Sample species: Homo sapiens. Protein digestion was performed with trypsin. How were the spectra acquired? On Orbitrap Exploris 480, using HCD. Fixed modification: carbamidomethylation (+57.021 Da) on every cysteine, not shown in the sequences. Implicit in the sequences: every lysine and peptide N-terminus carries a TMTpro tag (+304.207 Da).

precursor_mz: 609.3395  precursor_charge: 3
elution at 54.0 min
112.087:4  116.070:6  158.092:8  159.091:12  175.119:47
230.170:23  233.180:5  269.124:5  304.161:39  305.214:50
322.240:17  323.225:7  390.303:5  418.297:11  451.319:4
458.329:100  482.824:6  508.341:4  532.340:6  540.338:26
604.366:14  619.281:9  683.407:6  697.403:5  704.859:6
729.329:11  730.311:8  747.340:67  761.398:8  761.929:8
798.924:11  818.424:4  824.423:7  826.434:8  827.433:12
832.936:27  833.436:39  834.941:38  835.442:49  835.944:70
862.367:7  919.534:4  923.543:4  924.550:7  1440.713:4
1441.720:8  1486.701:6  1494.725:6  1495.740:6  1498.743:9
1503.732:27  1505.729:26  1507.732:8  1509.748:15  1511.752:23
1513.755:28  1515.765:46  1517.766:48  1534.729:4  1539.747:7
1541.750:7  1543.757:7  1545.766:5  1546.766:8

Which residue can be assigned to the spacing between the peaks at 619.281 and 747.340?
The match is glutamine (Q): gap 128.059, residue mass 128.059.

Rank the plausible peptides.
LNKDQWEER (confident, 99%)

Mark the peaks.
imm R-NH3 = 112.087, y1-NH3+ = 158.092, imm W = 159.091, y1+ = 175.119, y2+ = 304.161, cleaved tag = 305.214, a1+ = 390.303, b1+ = 418.297, b3++ = 482.824, b2+ = 532.340, b4++ = 540.338, b5++ = 604.366, y4+ = 619.281, b6++ = 697.403, y8++ = 704.859, y5-H2O+ = 729.329, y5-NH3+ = 730.311, y5+ = 747.340, b7++ = 761.929, y6+ = 862.367

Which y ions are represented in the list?
y1, y2, y4, y5, y6 and y8.